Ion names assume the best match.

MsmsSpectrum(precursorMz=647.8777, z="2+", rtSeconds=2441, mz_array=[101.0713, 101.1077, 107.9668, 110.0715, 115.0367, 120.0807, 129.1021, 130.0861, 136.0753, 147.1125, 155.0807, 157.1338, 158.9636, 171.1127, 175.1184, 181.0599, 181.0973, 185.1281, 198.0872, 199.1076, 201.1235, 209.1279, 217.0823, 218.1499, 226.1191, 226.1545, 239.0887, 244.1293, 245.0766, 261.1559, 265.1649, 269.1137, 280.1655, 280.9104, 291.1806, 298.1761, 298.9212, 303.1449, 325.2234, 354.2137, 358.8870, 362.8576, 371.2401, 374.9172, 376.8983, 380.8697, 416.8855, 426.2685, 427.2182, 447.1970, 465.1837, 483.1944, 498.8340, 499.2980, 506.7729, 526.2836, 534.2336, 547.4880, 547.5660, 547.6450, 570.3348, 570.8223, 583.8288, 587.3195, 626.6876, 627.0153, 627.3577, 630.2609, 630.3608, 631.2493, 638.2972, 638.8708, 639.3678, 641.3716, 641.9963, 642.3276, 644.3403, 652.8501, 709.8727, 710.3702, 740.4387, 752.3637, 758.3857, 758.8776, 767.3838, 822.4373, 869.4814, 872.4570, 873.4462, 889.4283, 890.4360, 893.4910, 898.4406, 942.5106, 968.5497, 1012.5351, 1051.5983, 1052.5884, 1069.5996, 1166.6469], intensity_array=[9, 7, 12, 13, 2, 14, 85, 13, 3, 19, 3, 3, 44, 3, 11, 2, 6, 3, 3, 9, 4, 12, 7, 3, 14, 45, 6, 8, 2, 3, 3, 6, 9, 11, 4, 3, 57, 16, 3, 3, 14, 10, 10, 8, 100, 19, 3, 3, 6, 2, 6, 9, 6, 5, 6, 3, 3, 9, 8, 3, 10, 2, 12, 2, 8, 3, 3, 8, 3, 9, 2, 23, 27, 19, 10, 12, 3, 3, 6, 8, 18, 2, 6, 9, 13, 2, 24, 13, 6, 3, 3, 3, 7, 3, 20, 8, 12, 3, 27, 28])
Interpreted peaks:
175.12: y1 +R
371.24: y3 +PV
499.30: y4 +Q
570.33: y5 +A
641.37: y6 +A
740.44: y7 +V
869.48: y8 +E
968.55: y9 +V
1069.60: y10 +T
1166.65: y11 +P
583.83: y11^2
226.15: b2 +KP
426.27: b4 +TV
354.21: y3-NH3
209.13: b2-NH3
101.11: a1
638.87: prec-H2O^2
639.37: prec-NH3^2
280.17: internal-PTV-H2O
298.18: internal-PTV
427.22: internal-PTVE
526.28: internal-PTVEV
101.07: imm(Q)
Match: KPTVEVAAQPVR (very strong)
Mods: none; Chemical formula: C57H99N17O17; Monoisotopic mass: 1293.7405 Da; Precursor error: +0.3 ppm; Share of listed intensity explained: 30%; Backbone bonds with an ion: 10 of 11; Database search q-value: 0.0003; Order not shown by the fragments: P10-V11

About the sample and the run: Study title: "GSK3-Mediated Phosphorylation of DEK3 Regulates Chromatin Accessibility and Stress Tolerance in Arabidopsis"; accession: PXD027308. Species: Arabidopsis thaliana. Recorded for this sample: material: seedling nuclei; time: 10 days old; genotype: DEK3-GFP wild type; treatment: GFP immunoprecipitation; extract: anti-GFP pull-down of cross-linked nuclear extract. Enzymatic digestion was performed using trypsin. Which instrument and fragmentation? Q Exactive and HCD.